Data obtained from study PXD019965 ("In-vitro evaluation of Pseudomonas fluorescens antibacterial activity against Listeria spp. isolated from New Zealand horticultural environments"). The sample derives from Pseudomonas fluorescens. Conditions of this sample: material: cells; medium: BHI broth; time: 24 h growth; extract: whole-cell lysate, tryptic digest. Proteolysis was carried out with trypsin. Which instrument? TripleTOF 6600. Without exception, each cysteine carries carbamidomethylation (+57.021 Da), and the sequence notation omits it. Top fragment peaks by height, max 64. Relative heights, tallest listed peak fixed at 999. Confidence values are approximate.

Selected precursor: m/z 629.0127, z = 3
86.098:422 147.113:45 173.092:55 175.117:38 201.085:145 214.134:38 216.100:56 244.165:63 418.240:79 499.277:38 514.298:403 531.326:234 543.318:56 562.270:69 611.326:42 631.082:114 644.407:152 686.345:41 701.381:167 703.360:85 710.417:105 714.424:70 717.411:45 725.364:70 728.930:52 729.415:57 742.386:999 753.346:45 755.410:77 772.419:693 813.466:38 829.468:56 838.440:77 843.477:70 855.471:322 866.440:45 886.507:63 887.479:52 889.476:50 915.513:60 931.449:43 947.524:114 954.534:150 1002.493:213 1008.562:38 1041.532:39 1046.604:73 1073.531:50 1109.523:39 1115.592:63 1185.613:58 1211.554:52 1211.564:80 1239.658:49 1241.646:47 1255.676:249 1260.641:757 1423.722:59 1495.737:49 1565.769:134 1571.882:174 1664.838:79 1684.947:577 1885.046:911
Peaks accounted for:
| m/z | ion |
|---|---|
| 175.117 | y(1) +R |
| 418.240 | y(4) +AAT |
| 531.326 | y(5) +L |
| 644.407 | y(6) +L |
| 886.507 | y(8) +NQ |
| 728.930 | y(13) 2+ |
| 1571.882 | y(14) +D |
| 1684.947 | y(15) +L |
| 201.085 | b(2) +AE |
| 755.410 | b(7) |
| 1241.646 | b(11) |
| 514.298 | y(5)-NH3 |
| 173.092 | a(2) |
| 86.098 | imm. L/I |
Hits: {"AELDGRLPFNQLLAATR": 0.99}
Modified residues: none | Theoretical neutral mass: 1884.0217 Da | Precursor error: -2.9 ppm | Matched intensity: 27% | Backbone bonds with an ion: 9 of 16 | Measured neutral mass: 1884.016 Da